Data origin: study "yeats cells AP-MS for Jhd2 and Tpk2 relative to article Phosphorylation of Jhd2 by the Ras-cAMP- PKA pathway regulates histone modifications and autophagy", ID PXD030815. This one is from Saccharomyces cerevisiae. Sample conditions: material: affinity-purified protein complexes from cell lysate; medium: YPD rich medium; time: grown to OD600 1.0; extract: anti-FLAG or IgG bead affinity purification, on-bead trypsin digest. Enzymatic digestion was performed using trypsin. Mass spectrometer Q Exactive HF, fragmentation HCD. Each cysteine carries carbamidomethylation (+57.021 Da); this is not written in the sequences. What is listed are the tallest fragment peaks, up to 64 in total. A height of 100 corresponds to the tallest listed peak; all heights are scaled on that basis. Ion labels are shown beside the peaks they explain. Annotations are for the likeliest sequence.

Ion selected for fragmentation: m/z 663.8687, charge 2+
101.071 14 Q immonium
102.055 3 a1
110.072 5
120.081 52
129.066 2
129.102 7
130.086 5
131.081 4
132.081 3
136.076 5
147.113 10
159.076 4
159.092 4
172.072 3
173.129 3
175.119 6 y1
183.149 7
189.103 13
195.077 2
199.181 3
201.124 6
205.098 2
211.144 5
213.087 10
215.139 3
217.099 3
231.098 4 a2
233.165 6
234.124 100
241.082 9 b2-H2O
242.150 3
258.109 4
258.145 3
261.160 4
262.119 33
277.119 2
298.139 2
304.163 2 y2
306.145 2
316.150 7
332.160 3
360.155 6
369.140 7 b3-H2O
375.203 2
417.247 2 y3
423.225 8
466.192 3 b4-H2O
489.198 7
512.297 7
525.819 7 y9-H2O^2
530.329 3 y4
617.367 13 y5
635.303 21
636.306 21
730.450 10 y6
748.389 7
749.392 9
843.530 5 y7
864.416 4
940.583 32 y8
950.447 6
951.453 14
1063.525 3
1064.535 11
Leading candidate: EEQPLLSLIER
Estimated confidence: 0.99
Next best: none found
Mods: none
Calculated mass: 1325.7191 Da
Mass error: +2.8 ppm
Intensity explained: 21%
Cleavages seen: 8 of 10
Protein match: Proteasome activator BLM10 (BLM10, P43583)
Residues: 2023-2033
Species: Saccharomyces cerevisiae